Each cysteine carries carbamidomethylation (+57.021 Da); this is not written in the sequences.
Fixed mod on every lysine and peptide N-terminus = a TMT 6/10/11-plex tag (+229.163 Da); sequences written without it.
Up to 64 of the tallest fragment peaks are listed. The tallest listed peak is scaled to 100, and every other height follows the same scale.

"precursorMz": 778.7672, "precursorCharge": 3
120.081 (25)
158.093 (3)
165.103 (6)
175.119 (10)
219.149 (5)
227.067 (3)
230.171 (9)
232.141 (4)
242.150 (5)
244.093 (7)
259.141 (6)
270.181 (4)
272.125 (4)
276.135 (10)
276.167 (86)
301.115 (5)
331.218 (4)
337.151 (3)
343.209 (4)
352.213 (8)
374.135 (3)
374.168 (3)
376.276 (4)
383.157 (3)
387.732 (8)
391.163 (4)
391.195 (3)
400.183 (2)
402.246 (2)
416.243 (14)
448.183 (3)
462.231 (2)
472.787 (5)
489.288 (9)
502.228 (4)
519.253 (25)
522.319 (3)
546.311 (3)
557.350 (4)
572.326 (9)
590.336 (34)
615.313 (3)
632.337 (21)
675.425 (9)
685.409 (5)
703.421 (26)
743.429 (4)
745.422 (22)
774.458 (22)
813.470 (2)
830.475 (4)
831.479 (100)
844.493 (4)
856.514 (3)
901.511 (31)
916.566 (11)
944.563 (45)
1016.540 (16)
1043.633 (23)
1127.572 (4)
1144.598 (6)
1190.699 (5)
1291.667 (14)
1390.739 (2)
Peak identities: [(175.119, "y1 +R"), (276.167, "y2 +T"), (391.195, "y3 +D"), (462.231, "y4 +A"), (519.253, "y5 +G"), (632.337, "y6 +L"), (745.422, "y7 +I"), (844.493, "y8 +V"), (901.511, "y9 +G"), (1016.540, "y10 +D"), (1144.598, "y11 +Q"), (1291.667, "y12 +F"), (1390.739, "y13 +V"), (331.218, "b1 +T"), (489.288, "b3 +GT"), (590.336, "b4 +T"), (703.421, "b5 +I"), (774.458, "b6 +A"), (831.479, "b7 +G"), (944.563, "b8 +L"), (1043.633, "b9 +V"), (1190.699, "b10 +F"), (158.093, "y1-NH3"), (259.141, "y2-NH3"), (374.168, "y3-NH3"), (502.228, "y5-NH3"), (615.313, "y6-NH3"), (1127.572, "y11-NH3"), (572.326, "b4-H2O"), (685.409, "b5-H2O"), (813.470, "b7-H2O"), (675.425, "a5"), (916.566, "a8"), (242.150, "internal-IAG"), (244.093, "internal-QD"), (270.181, "internal-GLV"), (272.125, "internal-DGV"), (276.135, "internal-FQ"), (301.115, "internal-QDG"), (391.163, "internal-FQD"), (400.183, "internal-QDGV"), (448.183, "internal-FQDG"), (120.081, "immonium F"), (230.171, "intact tag")]
Suggested sequence: TGTTIAGLVFQDGVILGADTR
Match probability: 99%
Modified residues: only the fixed ones
Chemical formula: C100[13C]4H173N26[15N]O33
Monoisotopic mass: 2333.2794 Da
Protein match: Proteasome subunit beta type-10 (PSMB10, P40306)
Location: 38-58
Organism: Homo sapiens
Precursor neutral mass: 2333.280 Da

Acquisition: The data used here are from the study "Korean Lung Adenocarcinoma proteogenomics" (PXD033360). Sample origin: Homo sapiens. Recorded for this sample: material: lung tissue; clinical group: never-smoker lung adenocarcinoma without EGFR or ALK alteration; extract: tryptic peptides, high-pH reversed-phase fraction, global proteome; fraction: 8. The enzyme used for digestion was trypsin. Instrument: Q Exactive (fragmentation by HCD).